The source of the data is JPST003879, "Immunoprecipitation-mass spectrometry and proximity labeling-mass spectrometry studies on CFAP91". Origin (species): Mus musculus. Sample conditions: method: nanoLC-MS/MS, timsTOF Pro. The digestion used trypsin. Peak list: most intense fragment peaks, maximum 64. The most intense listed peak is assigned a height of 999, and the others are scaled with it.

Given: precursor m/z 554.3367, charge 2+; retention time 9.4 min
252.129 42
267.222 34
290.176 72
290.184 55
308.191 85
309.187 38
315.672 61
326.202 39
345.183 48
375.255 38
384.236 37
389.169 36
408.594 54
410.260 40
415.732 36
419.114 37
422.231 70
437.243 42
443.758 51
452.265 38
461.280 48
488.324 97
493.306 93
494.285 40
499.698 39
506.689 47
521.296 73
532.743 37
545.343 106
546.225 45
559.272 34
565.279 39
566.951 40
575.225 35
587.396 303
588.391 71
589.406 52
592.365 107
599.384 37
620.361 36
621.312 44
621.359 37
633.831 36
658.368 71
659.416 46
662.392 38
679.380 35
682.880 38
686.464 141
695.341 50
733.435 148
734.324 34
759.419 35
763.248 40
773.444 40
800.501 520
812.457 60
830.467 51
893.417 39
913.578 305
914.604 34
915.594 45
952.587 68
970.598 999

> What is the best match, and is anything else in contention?
HGLNVVLISR
ID confidence: almost certain, 99%

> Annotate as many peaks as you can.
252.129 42 unknown
267.222 34 unknown
290.176 72 unknown
290.184 55 unknown
308.191 85 unknown
309.187 38 unknown
315.672 61 unknown
326.202 39 unknown
345.183 48 unknown
375.255 38 unknown
384.236 37 unknown
389.169 36 unknown
408.594 54 unknown
410.260 40 unknown
415.732 36 unknown
419.114 37 unknown
422.231 70 unknown
437.243 42 unknown
443.758 51 unknown
452.265 38 unknown
461.280 48 unknown
488.324 97 y4
493.306 93 unknown
494.285 40 unknown
499.698 39 unknown
506.689 47 unknown
521.296 73 b5
532.743 37 unknown
545.343 106 precursor-H2O++
546.225 45 unknown
559.272 34 unknown
565.279 39 unknown
566.951 40 unknown
575.225 35 unknown
587.396 303 y5
588.391 71 unknown
589.406 52 unknown
592.365 107 unknown
599.384 37 unknown
620.361 36 b6
621.312 44 unknown
621.359 37 unknown
633.831 36 unknown
658.368 71 unknown
659.416 46 unknown
662.392 38 unknown
679.380 35 unknown
682.880 38 unknown
686.464 141 y6
695.341 50 unknown
733.435 148 b7
734.324 34 unknown
759.419 35 unknown
763.248 40 unknown
773.444 40 unknown
800.501 520 y7
812.457 60 unknown
830.467 51 unknown
893.417 39 unknown
913.578 305 y8
914.604 34 unknown
915.594 45 unknown
952.587 68 y9-H2O
970.598 999 y9

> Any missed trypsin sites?
None.

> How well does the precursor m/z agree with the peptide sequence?
The m/z calculates to 554.3353, so the error is +2.5 ppm.